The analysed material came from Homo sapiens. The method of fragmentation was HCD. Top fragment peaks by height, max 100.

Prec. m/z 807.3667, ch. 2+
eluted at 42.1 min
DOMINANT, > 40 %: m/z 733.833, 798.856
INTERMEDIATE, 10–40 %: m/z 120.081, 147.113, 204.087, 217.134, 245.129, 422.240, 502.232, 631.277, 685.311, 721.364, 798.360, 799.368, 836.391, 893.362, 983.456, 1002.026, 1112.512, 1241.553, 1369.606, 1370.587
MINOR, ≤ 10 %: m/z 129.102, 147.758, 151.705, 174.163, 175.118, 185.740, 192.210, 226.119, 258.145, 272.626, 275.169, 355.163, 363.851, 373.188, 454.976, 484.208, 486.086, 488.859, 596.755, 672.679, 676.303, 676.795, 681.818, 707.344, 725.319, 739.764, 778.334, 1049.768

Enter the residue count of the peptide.
Length: 13 residues.

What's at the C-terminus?
K, lysine.

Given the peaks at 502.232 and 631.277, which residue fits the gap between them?
Peak-to-peak difference 129.045; matches glutamate (E), residue mass 129.043.

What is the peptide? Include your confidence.
1) FPQEEFDGNQFQK (prob. 99%)

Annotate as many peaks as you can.
m/z 147.113: y1 +K
m/z 275.169: y2 +Q
m/z 422.240: y3 +F
m/z 721.364: y6 +GNQ
m/z 836.391: y7 +D
m/z 983.456: y8 +F
m/z 1112.512: y9 +E
m/z 1241.553: y10 +E
m/z 1369.606: y11 +Q
m/z 685.311: y11++
m/z 733.833: y12++ +P
m/z 245.129: b2 +FP
m/z 373.188: b3 +Q
m/z 502.232: b4 +E
m/z 631.277: b5 +E
m/z 778.334: b6 +F
m/z 893.362: b7 +D
m/z 129.102: y1-H2O
m/z 258.145: y2-NH3
m/z 676.303: y11-H2O++
m/z 676.795: y11-NH3++
m/z 725.319: y12-NH3++
m/z 217.134: a2
m/z 798.360: precursor-H2O++
m/z 798.856: precursor-NH3++
m/z 226.119: internal PQ
m/z 355.163: internal PQE
m/z 484.208: internal PQEE
m/z 120.081: immonium F

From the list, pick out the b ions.
b2, b3, b4, b5, b6 and b7.

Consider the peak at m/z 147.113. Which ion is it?
Peak at m/z 147.113, assigned y1: the last residue (K), charge 1+.